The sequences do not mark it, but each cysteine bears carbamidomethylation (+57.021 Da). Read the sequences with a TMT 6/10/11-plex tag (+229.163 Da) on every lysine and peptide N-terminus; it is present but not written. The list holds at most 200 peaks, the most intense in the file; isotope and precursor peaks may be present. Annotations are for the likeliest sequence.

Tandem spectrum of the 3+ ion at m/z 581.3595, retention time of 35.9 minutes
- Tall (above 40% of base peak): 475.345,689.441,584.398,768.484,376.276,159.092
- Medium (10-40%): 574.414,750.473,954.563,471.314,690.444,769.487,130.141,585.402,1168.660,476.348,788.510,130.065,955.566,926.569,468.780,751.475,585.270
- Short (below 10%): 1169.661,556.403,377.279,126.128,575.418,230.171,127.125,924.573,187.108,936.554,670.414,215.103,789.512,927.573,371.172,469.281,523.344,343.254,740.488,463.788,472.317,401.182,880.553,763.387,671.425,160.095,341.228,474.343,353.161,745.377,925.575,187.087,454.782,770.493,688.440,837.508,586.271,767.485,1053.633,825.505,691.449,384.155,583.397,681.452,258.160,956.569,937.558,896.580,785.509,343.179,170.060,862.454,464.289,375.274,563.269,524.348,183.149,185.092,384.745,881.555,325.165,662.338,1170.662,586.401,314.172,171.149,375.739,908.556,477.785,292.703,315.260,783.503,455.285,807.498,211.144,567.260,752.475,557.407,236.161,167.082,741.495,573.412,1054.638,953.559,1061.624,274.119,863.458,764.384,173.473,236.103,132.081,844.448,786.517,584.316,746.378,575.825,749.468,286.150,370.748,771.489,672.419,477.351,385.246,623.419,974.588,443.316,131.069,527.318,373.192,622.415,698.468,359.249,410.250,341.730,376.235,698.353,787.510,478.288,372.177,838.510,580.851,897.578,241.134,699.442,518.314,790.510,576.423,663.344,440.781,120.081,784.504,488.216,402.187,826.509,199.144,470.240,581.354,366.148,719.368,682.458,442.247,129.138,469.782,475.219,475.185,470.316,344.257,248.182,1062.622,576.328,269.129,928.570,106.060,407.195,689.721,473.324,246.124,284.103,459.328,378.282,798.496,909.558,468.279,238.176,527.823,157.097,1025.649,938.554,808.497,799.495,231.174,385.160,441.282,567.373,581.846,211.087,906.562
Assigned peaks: 376.276 is y1 | 475.345 is y2 | 238.176 is y2²⁺ | 574.414 is y3 | 689.441 is y4 | 788.510 is y5 | 974.588 is y6 | 1061.624 is y7 | 343.254 is b1 | 471.314 is b2 | 584.398 is b3 | 681.452 is b4 | 768.484 is b5 | 954.563 is b6 | 1053.633 is b7 | 1168.660 is b8 | 359.249 is y1-NH3 | 672.419 is y4-NH3 | 567.373 is b3-NH3 | 750.473 is b5-H2O | 936.554 is b6-H2O | 315.260 is a1 | 443.316 is a2 | 556.403 is a3 | 740.488 is a5 | 926.569 is a6 | 157.097 is internal-PS-CO | 167.082 is internal-PS-H2O | 171.149 is internal-VV-CO | 183.149 is internal-LP-CO | 185.092 is internal-PS | 187.108 is internal-VD-CO | 199.144 is internal-VV | 211.144 is internal-LP | 215.103 is internal-VD | 246.124 is internal-SW-CO | 274.119 is internal-SW | 314.172 is internal-VDV | 353.161 is internal-PSW-H2O | 371.172 is internal-PSW | 401.182 is internal-WVD | 470.240 is internal-PSWV | 488.216 is internal-SWVD | 585.270 is internal-PSWVD | 159.092 is immonium W | 230.171 is intact tag | 126.128 is reporter | 127.125 is reporter | 129.138 is reporter | 130.141 is reporter | 160.095 is immonium W M+1 | 231.174 is intact tag M+1 | 344.257 is b1 M+1 | 372.177 is internal-PSW M+1 | 377.279 is y1 M+1 | 378.282 is y1 M+2 | 402.187 is internal-WVD M+1 | 472.317 is b2 M+1 | 473.324 is b2 M+2 | 476.348 is y2 M+1 | 477.351 is y2 M+2 | 557.407 is a3 M+1 | 575.418 is y3 M+1 | 576.423 is y3 M+2 | 585.402 is b3 M+1 | 586.271 is internal-PSWVD M+1 | 586.401 is b3 M+2 | 682.458 is b4 M+1 | 690.444 is y4 M+1 | 691.449 is y4 M+2 | 741.495 is a5 M+1 | 751.475 is b5-H2O M+1 | 752.475 is b5-H2O M+2 | 769.487 is b5 M+1 | 770.493 is b5 M+2 | 771.489 is b5 M+3 | 789.512 is y5 M+1 | 790.510 is y5 M+2 | 927.573 is a6 M+1 | 928.570 is a6 M+2 | 937.558 is b6-H2O M+1 | 938.554 is b6-H2O M+2 | 955.566 is b6 M+1 | 956.569 is b6 M+2 | 1054.638 is b7 M+1 | 1062.622 is y7 M+1 | 1169.661 is b8 M+1 | 1170.662 is b8 M+2
Candidate peptides:
* IQLPSWVDVVK [99%]
Modified residues: only the fixed ones
Elemental formula: C77[13C]8H138N16[15N]2O20
Calculated mass: 1741.0544 Da
Precursor mass error: +1.3 ppm
Explained intensity: 81%
Cleavages seen: 10 of 10

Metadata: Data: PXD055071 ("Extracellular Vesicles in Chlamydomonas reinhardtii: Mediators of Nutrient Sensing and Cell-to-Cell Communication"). The sample comes from Chlamydomonas reinhardtii. Sample details: material: extracellular vesicles from culture medium. enzyme=trypsin. Data were collected with HCD fragmentation on Orbitrap Fusion.